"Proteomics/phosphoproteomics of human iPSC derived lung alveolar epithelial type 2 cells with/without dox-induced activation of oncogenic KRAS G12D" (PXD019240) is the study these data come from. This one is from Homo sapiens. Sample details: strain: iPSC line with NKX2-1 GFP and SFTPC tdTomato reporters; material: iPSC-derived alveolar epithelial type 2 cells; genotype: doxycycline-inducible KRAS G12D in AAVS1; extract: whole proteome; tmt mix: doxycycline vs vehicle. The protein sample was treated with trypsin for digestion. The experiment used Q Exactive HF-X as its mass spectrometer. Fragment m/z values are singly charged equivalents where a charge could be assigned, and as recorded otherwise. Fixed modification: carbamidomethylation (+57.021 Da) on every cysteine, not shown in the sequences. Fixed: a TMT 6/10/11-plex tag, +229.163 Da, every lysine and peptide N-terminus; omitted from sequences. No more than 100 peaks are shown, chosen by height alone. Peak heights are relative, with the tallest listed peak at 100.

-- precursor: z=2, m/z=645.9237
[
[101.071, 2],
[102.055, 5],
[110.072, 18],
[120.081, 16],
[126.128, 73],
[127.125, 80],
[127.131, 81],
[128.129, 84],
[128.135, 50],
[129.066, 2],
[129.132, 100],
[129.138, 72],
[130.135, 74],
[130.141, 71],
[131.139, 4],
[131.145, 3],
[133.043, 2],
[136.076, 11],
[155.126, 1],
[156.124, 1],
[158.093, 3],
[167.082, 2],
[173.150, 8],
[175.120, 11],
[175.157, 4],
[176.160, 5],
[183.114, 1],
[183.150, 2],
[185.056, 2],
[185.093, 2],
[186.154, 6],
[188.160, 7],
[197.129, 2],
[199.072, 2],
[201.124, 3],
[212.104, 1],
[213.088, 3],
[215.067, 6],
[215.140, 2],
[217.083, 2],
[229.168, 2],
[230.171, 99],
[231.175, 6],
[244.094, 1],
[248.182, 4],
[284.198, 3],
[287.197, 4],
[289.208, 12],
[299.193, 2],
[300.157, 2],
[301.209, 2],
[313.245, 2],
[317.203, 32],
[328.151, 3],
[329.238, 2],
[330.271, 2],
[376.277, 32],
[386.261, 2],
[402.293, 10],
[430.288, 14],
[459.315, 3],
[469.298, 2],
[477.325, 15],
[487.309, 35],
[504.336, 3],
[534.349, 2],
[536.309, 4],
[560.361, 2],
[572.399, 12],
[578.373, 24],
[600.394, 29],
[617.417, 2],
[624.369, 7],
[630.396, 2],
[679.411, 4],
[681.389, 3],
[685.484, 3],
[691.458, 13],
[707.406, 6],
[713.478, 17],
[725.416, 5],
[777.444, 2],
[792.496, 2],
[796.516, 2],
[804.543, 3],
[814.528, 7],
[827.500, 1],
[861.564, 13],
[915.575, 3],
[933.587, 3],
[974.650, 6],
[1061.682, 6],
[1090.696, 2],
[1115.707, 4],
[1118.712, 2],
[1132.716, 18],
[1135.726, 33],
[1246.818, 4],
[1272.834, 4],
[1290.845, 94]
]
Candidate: SLGLLTTK (prob. 0.99)
Modified residues: only the fixed ones; Molecular formula: C53[13C]8H109N11[15N]2O16; Calculated monoisotopic mass: 1289.8324 Da; Precursor error: +0.3 ppm; Bond coverage: 7 of 7; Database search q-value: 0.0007; Stretches of unproven order: none
Fragment annotation:
y1	376.277
y2	477.325
y3	578.373
y4	691.458
y5	804.543
y6	861.564
y7	974.650
b1	317.203
b2	430.288
b3	487.309
b4	600.394
b5	713.478
b6	814.528
b7	915.575
y3-H2O	560.361
b3-H2O	469.298
b6-H2O	796.516
a1	289.208
a2	402.293
a3	459.315
a4	572.399
a5	685.484
precursor	1290.845
int LGL	284.198
whole tag	230.171
tag reporter	126.128
tag reporter	127.125
tag reporter	127.131
tag reporter	128.129
tag reporter	128.135
tag reporter	129.132
tag reporter	129.138
tag reporter	130.135
tag reporter	130.141
tag reporter	131.139
tag reporter	131.145
whole tag isotope	231.175